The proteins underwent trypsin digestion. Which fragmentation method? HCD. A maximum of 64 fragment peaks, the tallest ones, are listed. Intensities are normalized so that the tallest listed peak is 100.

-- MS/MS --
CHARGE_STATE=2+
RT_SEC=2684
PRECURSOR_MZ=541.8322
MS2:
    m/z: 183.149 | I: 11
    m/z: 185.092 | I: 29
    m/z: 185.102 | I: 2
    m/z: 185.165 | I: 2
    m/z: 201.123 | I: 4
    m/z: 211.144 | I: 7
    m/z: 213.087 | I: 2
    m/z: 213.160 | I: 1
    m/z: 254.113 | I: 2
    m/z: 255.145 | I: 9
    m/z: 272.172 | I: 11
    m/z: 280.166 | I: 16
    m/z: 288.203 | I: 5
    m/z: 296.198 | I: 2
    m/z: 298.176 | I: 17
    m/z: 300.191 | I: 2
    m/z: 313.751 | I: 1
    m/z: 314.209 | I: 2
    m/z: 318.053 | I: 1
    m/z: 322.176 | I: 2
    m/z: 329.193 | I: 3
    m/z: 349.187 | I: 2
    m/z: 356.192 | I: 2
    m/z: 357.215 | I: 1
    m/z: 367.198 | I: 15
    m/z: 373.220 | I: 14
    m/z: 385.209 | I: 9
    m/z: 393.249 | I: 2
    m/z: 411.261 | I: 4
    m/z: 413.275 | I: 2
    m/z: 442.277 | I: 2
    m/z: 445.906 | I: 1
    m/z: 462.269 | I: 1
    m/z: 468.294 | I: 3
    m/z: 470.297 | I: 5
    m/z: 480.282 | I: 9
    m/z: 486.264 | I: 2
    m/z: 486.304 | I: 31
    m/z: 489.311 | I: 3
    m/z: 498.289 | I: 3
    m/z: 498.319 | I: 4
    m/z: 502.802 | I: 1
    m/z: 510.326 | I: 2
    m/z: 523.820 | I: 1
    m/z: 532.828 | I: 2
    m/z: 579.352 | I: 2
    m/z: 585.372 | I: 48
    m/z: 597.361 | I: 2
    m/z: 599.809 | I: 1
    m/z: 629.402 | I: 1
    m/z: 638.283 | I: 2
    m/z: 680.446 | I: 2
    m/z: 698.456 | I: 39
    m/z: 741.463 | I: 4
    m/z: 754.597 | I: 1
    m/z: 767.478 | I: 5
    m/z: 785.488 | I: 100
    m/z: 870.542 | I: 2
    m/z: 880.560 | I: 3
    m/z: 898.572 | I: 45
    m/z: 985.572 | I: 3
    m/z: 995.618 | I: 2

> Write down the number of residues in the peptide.
10 residues.

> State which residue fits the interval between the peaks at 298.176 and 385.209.
The distance between the peaks is 87.033, which fits the residue mass of serine (S), 87.032.

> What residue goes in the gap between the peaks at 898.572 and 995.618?
The peaks are 97.046 apart, matching proline (P) with residue mass 97.053.

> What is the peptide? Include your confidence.
1. SPLSLVLTPR	99%

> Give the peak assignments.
{"183.15": "PL-CO internal", "185.09": "b2", "185.17": "LV-CO internal", "201.12": "LS internal", "211.14": "PL internal", "213.16": "LV internal", "255.15": "y2-NH3", "272.17": "y2", "280.17": "b3-H2O", "296.20": "LSL-H2O internal", "298.18": "b3", "300.19": "SLV internal", "314.21": "LSL internal", "356.19": "y3-NH3", "357.22": "a4", "367.20": "b4-H2O", "373.22": "y3", "385.21": "b4", "393.25": "y7++", "411.26": "PLSL internal", "413.28": "LSLV internal", "468.29": "y4-H2O", "470.30": "a5", "480.28": "b5-H2O", "486.30": "y4", "489.31": "y9-H2O++", "498.29": "b5", "498.32": "y9++", "510.33": "PLSLV internal", "532.83": "parent-H2O++", "579.35": "b6-H2O", "585.37": "y5", "597.36": "b6", "680.45": "y6-H2O", "698.46": "y6", "767.48": "y7-H2O", "785.49": "y7", "880.56": "y8-H2O", "898.57": "y8", "995.62": "y9"}